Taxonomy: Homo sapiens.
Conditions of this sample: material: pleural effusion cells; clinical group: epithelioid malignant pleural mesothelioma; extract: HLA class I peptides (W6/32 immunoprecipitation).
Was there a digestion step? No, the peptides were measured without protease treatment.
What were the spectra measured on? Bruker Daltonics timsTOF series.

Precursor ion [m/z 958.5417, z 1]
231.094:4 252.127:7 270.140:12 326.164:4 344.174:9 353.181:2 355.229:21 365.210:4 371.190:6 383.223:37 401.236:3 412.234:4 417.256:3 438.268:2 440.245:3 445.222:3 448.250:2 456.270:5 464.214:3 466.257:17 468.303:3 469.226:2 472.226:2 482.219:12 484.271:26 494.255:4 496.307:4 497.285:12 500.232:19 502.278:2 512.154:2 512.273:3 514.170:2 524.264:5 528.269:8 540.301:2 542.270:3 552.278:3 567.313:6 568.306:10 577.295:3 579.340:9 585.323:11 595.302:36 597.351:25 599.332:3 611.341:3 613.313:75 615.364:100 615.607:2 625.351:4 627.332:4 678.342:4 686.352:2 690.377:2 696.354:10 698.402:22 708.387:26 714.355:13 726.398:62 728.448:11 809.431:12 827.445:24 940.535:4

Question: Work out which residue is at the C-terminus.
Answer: Leucine or isoleucine, L/I.

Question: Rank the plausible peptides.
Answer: TEIPTAITI
Estimated confidence: 99%
Runners-up: none

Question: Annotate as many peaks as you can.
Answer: 417.26 y4 | 615.36 y6 | 728.45 y7 | 231.09 b2 | 344.17 b3 | 542.27 b5 | 613.31 b6 | 726.40 b7 | 827.45 b8 | 597.35 y6-H2O | 524.26 b5-H2O | 595.30 b6-H2O | 708.39 b7-H2O | 809.43 b8-H2O | 585.32 a6 | 698.40 a7 | 940.54 p-H2O | 252.13 int. PTA-H2O | 270.14 int. PTA | 383.22 int. IPTA | 484.27 int. PTAIT

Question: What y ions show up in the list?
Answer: y4, y6 and y7.

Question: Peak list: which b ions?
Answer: b2, b3, b5, b6, b7 and b8.

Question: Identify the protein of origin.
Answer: Inositol 1,4,5-trisphosphate-gated calcium channel ITPR3 (ITPR3, Q14573), residues 804 to 812.